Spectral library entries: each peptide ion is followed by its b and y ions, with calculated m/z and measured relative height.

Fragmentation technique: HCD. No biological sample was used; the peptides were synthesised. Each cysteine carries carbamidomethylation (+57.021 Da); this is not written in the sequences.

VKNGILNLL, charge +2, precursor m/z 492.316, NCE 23
132.102:42 = y1|228.171:21 = b2|245.186:37 = y2|313.205:1 = b6 2+|342.214:5 = b3|359.229:11 = y3|
370.227:22 = b7 2+|399.235:3 = b4|426.769:30 = b8 2+|472.313:16 = y4|512.319:23 = b5|585.397:2 = y5|
625.403:28 = b6|642.419:2 = y6|739.446:100 = b7|756.461:17 = y7|852.530:46 = b8|884.556:18 = y8

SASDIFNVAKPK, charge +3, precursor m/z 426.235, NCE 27
147.113:44 = y1|159.076:66 = b2|244.166:73 = y2|271.687:15 = y5 2+|372.261:21 = y3|402.242:28 = y7 2+|
443.298:58 = y4|458.784:16 = y8 2+|516.298:24 = y9 2+|542.366:29 = y5|559.814:100 = y10 2+|595.332:22 = y11 2+|
656.409:52 = y6|803.477:44 = y7

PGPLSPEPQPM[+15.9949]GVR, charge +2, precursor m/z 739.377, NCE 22
175.119:8 = y1|252.134:4 = b3|365.218:21 = b4|452.250:60 = b5|557.271:4 = y10 2+|575.297:11 = y5|
662.340:51 = y12 2+|678.346:19 = b7|690.851:21 = y13 2+|703.356:9 = y6|800.408:22 = y7|903.457:5 = b9|
929.451:4 = y8|1026.504:100 = y9|1113.536:28 = y10

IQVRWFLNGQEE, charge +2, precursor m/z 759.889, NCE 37
148.060:43 = y1|242.150:62 = b2|277.103:20 = y2|341.218:9 = b3|415.737:5 = b6 2+|497.319:60 = b4|
557.811:9 = b9 2+|683.399:27 = b5|830.467:100 = b6|943.551:77 = b7|1057.594:84 = b8|1114.616:52 = b9|
1178.559:10 = y9|1242.674:35 = b10|1277.627:29 = y10

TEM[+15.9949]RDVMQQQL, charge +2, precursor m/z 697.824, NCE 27
231.098:14 = b2|260.160:32 = y2|388.219:17 = y3|504.218:40 = b8 2+|516.278:13 = y4|568.247:52 = b9 2+|
632.276:46 = b10 2+|649.261:12 = b5|748.329:43 = b6|879.370:100 = b7|1007.428:88 = b8|1135.487:79 = b9

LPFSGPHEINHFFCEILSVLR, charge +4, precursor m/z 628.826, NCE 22
211.144:10 = b2|288.203:3 = y2|294.197:10 = y5 2+|350.739:3 = y6 2+|387.271:8 = y3|459.563:4 = b12 3+|
474.303:42 = y4|495.276:3 = y8 2+|508.586:10 = b13 3+|561.929:3 = b14 3+|568.810:3 = y9 2+|587.388:57 = y5|
604.944:49 = b15 3+|615.307:4 = b11 2+|642.638:20 = b16 3+|680.333:8 = b17 3+|700.472:10 = y6|719.030:4 = y18 3+|
762.375:3 = b13 2+|768.053:53 = y19 3+|800.404:100 = y20 3+|824.437:3 = y13 2+|888.959:3 = y14 2+|906.912:66 = b15 2+|
963.454:39 = b16 2+|989.545:8 = y8